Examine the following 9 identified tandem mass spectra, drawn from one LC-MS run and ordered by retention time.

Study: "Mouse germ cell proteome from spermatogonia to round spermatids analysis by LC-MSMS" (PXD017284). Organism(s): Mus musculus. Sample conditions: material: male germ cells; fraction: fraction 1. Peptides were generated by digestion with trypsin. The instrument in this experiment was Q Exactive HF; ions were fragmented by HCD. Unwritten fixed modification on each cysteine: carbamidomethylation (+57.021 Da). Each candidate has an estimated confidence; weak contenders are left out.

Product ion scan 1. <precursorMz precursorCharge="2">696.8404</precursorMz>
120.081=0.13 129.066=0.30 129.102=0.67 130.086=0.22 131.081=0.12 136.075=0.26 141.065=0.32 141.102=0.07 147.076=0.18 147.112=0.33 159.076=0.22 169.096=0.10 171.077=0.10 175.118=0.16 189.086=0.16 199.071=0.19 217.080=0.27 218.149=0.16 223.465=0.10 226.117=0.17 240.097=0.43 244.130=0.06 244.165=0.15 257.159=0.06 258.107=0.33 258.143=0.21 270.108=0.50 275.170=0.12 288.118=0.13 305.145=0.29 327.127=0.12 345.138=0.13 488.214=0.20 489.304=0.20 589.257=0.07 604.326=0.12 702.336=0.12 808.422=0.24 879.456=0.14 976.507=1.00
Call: ASEQPAGFDTLQK selected as M+1
Confidence: 99%
Identified fragments:
mz,ion
120.081,immonium F
129.066,int. AG
129.102,y1-18
130.086,y1-17
131.081,a2
141.065,b2-18
141.102,int. PA-28
147.112,y1
159.076,b2
169.096,int. PA
189.086,int. SE-28
199.071,int. SE-18
217.080,int. SE
226.117,int. QP
240.097,int. EQ-18
257.159,y2-18
258.107,int. EQ
258.143,y2-17
270.108,b3-18
275.170,y2
288.118,b3
327.127,int. SEQ-18
345.138,int. SEQ
488.214,int. PAGFD
489.304,y4
589.257,int. PAGFDT
604.326,y5
808.422,y7
879.456,y8
976.507,y9

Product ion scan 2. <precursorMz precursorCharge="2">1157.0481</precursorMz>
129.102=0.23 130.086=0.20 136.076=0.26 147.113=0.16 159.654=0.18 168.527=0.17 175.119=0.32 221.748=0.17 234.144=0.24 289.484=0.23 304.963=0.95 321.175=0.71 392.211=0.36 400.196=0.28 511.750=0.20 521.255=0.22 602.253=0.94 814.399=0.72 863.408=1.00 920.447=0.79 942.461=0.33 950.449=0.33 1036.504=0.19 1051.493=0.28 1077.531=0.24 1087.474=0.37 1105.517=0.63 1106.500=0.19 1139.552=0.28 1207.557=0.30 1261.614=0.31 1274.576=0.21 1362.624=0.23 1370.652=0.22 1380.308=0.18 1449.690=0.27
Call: RQDSDLVQYGVTSPSSAEASSK selected as M+1
Confidence: 99%
Identified fragments:
mz,ion
129.102,y1-18
130.086,y1-17
136.076,immonium Y
147.113,y1
234.144,y2
321.175,y3
392.211,y4
400.196,b3
521.255,y5
602.253,b5
814.399,b7
863.408,y9
942.461,b8
950.449,y10
1051.493,y11
1077.531,a9
1105.517,b9
1207.557,y13
1261.614,b11
1370.652,y14
1449.690,b13

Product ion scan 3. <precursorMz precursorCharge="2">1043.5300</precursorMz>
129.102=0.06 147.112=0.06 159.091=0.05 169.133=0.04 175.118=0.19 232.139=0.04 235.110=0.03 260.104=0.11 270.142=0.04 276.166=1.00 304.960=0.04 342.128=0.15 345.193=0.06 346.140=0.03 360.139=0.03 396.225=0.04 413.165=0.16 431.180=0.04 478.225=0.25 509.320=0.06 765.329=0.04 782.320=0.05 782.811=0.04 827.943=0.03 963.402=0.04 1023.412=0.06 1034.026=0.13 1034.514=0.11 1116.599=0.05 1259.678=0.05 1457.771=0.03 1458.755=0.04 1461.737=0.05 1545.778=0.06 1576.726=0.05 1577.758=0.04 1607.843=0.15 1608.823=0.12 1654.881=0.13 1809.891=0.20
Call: APAIRPGGTLGLSETADSDTR selected as M+1
Confidence: 90%
Identified fragments:
mz,ion
175.118,y1
276.166,y2
478.225,y4
509.320,b5
765.329,y7
963.402,y9-18
1034.026,parent-18^2
1034.514,parent-17^2
1576.726,y16
1607.843,b17
1809.891,b19

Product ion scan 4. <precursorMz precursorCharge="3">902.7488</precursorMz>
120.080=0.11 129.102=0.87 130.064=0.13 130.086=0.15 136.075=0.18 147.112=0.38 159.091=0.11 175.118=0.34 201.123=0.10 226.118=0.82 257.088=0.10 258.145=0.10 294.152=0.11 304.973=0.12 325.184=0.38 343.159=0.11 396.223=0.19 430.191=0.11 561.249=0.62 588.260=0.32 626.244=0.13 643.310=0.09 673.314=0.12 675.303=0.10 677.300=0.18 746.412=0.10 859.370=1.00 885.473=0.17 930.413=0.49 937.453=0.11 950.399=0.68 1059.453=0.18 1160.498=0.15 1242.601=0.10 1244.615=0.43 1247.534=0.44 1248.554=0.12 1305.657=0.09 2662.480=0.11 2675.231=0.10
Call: WSPEHNAQPQVALSTEAPSNPDDSK selected as M+1
Confidence: 90%
Identified fragments:
mz,ion
129.102,y1-18
130.086,y1-17
147.112,y1
159.091,immonium W
201.123,int. LS
226.118,int. QP
325.184,int. PQV
396.223,int. PQVA
430.191,y8^2
561.249,y5
588.260,b10^2
673.314,b12^2
677.300,int. PEHNAQ
859.370,y8
930.413,y9
950.399,b8
1059.453,y10
1160.498,y11
1247.534,y12

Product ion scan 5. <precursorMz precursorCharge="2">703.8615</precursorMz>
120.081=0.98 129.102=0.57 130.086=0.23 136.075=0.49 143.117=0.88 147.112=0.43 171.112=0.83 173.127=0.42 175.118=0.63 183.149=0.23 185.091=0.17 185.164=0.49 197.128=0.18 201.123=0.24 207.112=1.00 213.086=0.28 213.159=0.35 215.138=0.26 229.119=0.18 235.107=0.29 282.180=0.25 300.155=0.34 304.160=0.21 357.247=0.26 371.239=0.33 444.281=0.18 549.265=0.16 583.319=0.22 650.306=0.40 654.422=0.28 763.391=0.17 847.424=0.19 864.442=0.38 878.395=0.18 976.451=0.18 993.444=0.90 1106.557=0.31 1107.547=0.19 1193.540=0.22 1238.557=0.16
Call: GLEIETLTASSER selected as M+1
Confidence: 99%
Identified fragments:
mz,ion
143.117,a2
171.112,b2
175.118,y1
300.155,b3
304.160,y2
549.265,y5
650.306,y6
763.391,y7
864.442,y8
976.451,y9-17
1106.557,y10

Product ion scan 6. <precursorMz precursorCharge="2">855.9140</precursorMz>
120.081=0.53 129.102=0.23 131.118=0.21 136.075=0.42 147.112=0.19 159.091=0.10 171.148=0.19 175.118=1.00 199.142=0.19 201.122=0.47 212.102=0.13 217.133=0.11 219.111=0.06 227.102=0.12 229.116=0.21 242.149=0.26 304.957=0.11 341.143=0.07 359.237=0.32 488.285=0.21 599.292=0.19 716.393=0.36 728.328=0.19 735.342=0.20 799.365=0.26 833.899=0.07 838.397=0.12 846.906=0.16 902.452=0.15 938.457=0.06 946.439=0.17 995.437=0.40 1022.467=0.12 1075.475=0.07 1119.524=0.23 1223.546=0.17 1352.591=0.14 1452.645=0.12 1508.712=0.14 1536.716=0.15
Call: LQPFATEADVEEALR plus a sodium ion in place of a proton (+21.982 Da), site not determined
Confidence: 90%
Identified fragments:
mz,ion
120.081,immonium F
175.118,y1
201.122,int. VE-28
219.111,int. FA
229.116,int. VE
242.149,b2
359.237,y3
488.285,y4
716.393,y6
735.342,y13^2
799.365,y14^2
846.906,parent-18^2
902.452,y8
995.437,b9
1223.546,b11
1352.591,b12
1452.645,y13-17
1508.712,a14
1536.716,b14

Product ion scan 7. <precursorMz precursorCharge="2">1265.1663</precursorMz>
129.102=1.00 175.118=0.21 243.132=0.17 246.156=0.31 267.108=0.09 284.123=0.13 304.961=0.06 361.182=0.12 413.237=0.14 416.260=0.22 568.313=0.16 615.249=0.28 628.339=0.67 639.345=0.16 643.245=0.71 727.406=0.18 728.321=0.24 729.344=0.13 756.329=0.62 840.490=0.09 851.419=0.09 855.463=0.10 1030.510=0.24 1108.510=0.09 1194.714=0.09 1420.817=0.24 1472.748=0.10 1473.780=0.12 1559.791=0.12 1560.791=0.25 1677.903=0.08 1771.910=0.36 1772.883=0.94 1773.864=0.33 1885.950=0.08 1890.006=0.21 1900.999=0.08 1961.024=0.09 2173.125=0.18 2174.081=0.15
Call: AGVKPDAPDQEPEGLALLVPDIQR selected as M+1
Confidence: 90%
Identified fragments:
mz,ion
175.118,y1
284.123,int. PDA
416.260,y3
568.313,b6
628.339,y5
639.345,b7
727.406,y6
840.490,y7
851.419,b9
1108.510,b11
1194.714,y11
1420.817,y13
1677.903,y15
1890.006,y17
1900.999,b19
1961.024,y18
2173.125,y20

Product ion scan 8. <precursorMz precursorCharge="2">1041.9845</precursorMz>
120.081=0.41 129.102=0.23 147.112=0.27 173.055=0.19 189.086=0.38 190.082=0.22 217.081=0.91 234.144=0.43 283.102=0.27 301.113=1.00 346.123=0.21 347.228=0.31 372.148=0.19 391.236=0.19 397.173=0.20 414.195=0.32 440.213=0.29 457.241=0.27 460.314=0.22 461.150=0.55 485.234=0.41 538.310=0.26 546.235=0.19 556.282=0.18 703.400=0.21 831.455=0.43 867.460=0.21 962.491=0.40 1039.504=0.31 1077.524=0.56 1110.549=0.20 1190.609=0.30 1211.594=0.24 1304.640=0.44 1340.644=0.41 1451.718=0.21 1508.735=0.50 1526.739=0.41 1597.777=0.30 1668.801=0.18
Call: SEEDLGFNLDMGANELLSK selected as M+1
Confidence: 99%
Identified fragments:
mz,ion
120.081,immonium F
129.102,y1-18
147.112,y1
189.086,a2
217.081,b2
234.144,y2
346.123,b3
347.228,y3
372.148,int. GANE
460.314,y4
461.150,b4
703.400,y6
831.455,y8
962.491,y9
1077.524,y10
1190.609,y11
1304.640,y12
1451.718,y13
1508.735,y14

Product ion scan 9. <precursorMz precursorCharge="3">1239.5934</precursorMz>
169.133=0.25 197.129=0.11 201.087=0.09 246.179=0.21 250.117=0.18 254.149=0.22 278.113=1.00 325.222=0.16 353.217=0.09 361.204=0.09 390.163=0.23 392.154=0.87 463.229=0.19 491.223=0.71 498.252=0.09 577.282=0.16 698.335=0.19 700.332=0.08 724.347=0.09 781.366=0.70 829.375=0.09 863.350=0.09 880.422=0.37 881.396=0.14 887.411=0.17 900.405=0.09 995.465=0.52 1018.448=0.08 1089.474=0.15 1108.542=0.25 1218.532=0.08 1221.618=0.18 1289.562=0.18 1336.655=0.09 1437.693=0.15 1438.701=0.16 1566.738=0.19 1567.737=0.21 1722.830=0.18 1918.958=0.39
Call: NYNVPYEPDSVVM[Oxidation]AEAPVGVETDLIDVGFTDDVK selected as M+3
Confidence: 85%
Identified fragments:
mz,ion
169.133,int. VP-28
197.129,int. VP
201.087,int. AE
246.179,y2
250.117,a2
254.149,int. PVG
278.113,b2
353.217,int. PVGV
361.204,y3
390.163,int. PYE
392.154,b3
463.229,a4
491.223,b4
498.252,int. PDSVV
577.282,y5
724.347,y6
781.366,y7
863.350,b7-17
880.422,y8
995.465,y9
1108.542,y10
1221.618,y11
1336.655,y12
1437.693,y13
1438.701,y13 iso1
1566.738,y14
1567.737,y14 iso1
1722.830,y16
1918.958,y18